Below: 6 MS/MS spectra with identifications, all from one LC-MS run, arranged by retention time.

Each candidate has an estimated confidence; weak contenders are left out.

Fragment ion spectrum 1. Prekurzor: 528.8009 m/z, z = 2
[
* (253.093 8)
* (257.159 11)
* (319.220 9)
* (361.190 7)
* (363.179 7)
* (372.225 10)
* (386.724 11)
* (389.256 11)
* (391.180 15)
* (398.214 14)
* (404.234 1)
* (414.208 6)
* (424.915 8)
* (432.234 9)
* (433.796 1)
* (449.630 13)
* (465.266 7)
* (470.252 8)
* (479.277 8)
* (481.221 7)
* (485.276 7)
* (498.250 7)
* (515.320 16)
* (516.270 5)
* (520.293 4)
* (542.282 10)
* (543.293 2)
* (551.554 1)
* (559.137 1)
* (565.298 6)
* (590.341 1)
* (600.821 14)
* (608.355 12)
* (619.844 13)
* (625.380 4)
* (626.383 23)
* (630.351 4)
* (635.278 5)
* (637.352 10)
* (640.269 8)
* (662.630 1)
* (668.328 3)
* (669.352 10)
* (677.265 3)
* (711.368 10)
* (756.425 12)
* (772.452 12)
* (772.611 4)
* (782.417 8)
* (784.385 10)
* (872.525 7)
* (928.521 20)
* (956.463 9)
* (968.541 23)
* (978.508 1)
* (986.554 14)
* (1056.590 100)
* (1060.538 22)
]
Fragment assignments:
ion	m/z
y3 +NKK	389.256
y5 +VH	625.380
y6 +F	772.452
y6++	386.724
y8 +GV	928.521
y3-NH3	372.225
y5-NH3	608.355
y9-NH3	968.541
b5-H2O	414.208
precursor-NH3++	520.293
Ranking:
1) AGGVFVHNKK | probable, 90%
PTMs: none
Intensity explained: 19%
Residues whose order the peaks leave open: A1-G2, G3-V4, V6-H7, N8-K10

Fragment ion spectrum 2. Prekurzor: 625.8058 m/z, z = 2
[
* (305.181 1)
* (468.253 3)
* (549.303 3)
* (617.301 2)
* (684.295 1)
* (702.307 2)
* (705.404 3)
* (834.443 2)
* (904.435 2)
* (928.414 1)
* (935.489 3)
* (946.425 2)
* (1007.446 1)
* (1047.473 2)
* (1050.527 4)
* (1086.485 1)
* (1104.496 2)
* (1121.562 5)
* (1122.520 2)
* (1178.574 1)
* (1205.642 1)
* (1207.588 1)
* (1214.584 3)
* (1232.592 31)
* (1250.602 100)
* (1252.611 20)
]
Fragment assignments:
ion	m/z
y3 +TGK	305.181
y5 +PF	549.303
y6 +R	705.404
y7 +E	834.443
y8 +T	935.489
y8++	468.253
y9 +D	1050.527
y10 +A	1121.562
b6	702.307
b8 +PF	946.425
b9 +T	1047.473
b10 +G	1104.496
b6-H2O	684.295
b8-H2O	928.414
b10-H2O	1086.485
precursor-NH3++	617.301
precursor	1250.602
Ranking:
1) EADTERPFTGK | secure, 99%
PTMs: none
Intensity explained: 69%
Residues whose order the peaks leave open: P7-F8

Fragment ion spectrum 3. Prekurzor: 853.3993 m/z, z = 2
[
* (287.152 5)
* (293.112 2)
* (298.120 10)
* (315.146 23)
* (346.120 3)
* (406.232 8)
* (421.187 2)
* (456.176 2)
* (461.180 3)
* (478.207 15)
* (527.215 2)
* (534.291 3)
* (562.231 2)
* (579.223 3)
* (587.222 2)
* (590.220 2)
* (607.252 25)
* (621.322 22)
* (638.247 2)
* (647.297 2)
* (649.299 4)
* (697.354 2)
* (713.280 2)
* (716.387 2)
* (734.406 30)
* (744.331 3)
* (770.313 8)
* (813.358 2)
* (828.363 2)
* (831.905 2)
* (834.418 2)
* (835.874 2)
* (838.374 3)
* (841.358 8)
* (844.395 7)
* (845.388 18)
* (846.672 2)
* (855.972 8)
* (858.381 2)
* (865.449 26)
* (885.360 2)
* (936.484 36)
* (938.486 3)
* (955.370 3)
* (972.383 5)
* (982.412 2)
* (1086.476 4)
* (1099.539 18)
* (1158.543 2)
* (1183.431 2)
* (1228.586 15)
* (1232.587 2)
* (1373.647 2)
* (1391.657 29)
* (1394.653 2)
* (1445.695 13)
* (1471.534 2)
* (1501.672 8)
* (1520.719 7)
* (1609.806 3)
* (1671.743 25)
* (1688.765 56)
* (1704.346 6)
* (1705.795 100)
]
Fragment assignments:
ion	m/z
y4	406.232
y5 +Q	534.291
y6 +S	621.322
y7 +L	734.406
y8 +M	865.449
y9 +A	936.484
y10 +Y	1099.539
y11 +E	1228.586
y12 +Y	1391.657
b2 +WQ	315.146
b3 +Y	478.207
b4 +E	607.252
b5 +Y	770.313
b6 +A	841.358
b7 +M	972.383
y7-H2O	716.387
y12-H2O	1373.647
b2-NH3	298.120
b3-NH3	461.180
b4-NH3	590.220
b7-NH3	955.370
a2	287.152
a6	813.358
precursor-H2O++	844.395
precursor	1705.795
internal-YE	293.112
internal-YEY	456.176
internal-YEYA	527.215
Ranking:
1) WQYEYAMLSQTGTK | secure, 99%
PTMs: none
Intensity explained: 67%
Residues whose order the peaks leave open: W1-Q2, T11-K14

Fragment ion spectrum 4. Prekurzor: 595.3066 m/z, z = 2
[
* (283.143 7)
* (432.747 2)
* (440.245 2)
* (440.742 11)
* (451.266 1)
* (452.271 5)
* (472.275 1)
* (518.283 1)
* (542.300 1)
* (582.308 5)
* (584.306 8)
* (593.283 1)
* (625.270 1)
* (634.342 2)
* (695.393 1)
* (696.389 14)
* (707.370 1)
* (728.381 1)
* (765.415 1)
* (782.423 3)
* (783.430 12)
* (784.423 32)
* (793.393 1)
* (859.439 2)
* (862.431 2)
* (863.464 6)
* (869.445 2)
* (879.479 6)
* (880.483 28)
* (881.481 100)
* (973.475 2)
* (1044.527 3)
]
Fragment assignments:
ion	m/z
y3 +YLR	451.266
y4 +M	582.308
y5 +L	695.393
y6 +S	782.423
y7 +P	879.479
y7++	440.245
a2	283.143
Ranking:
1) FYPSLMYLR | probable, 90%
PTMs: none
Intensity explained: 10%
Residues whose order the peaks leave open: F1-Y2, Y7-R9

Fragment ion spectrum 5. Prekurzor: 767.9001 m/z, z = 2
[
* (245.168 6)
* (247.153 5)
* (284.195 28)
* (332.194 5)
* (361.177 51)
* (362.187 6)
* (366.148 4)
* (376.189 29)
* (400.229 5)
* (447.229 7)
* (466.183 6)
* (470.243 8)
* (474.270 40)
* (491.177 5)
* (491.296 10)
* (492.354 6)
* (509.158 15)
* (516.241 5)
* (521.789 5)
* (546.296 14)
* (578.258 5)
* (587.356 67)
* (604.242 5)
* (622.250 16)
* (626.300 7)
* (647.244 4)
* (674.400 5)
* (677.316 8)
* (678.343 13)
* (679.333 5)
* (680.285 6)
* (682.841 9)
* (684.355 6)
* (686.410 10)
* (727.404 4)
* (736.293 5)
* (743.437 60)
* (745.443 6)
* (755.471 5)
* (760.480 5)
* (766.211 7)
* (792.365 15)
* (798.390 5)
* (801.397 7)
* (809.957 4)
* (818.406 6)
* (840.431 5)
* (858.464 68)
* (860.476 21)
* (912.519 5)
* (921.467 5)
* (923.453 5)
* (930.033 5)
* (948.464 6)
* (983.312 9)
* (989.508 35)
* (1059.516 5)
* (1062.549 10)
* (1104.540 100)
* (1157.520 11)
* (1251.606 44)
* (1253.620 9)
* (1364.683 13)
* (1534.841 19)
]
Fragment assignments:
ion	m/z
y3 +DAR	361.177
y4 +I	474.270
y5 +L	587.356
y6 +V	686.410
y7 +G	743.437
y8 +D	858.464
y9 +M	989.508
y10 +D	1104.540
y11 +F	1251.606
y11++	626.300
y12 +I	1364.683
y12++	682.841
b3 +AVI	284.195
b5 +FD	546.296
b7 +MD	792.365
b9 +GV	948.464
internal-IFD	376.189
Ranking:
1) AVIFDMDGVLIDAR | secure, 99%
PTMs: none
Intensity explained: 64%
Residues whose order the peaks leave open: A1-V2, D12-R14

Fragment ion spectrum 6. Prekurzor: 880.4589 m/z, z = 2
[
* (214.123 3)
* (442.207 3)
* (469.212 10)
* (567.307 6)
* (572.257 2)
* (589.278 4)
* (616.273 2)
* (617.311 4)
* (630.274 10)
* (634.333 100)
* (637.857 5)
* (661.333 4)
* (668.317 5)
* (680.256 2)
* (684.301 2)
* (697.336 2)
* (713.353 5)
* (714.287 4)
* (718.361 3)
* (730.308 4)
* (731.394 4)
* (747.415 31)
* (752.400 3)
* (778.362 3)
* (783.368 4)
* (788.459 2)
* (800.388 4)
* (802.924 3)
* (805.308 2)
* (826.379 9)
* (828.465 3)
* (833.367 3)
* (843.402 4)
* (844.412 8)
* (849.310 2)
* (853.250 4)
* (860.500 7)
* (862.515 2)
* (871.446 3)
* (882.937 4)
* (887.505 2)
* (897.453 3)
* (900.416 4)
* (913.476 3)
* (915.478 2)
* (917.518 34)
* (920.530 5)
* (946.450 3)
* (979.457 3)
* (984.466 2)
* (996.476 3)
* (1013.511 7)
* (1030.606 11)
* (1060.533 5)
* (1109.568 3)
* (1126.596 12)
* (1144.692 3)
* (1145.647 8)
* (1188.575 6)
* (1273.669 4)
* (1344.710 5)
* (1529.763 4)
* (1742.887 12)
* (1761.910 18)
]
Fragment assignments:
ion	m/z
y5	634.333
y6 +I	747.415
y7 +L	860.500
y8 +G	917.518
y9 +L	1030.606
y11 +EN	1273.669
b5	616.273
b6 +N	730.308
b7 +L	843.402
b8 +G	900.416
b9 +L	1013.511
b10 +I	1126.596
y5-NH3	617.311
y13-NH3	1529.763
b4-H2O	469.212
b7-NH3	826.379
b9-NH3	996.476
b10-NH3	1109.568
precursor-H2O++	871.446
Ranking:
1) NVSWENLGLIPNTFR | secure, 99%
PTMs: none
Intensity explained: 57%
Residues whose order the peaks leave open: N1-W4, P11-R15

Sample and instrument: The sample was taken from Flavobacterium johnsoniae. Enzyme: trypsin. Analysis was carried out on timsTOF Pro.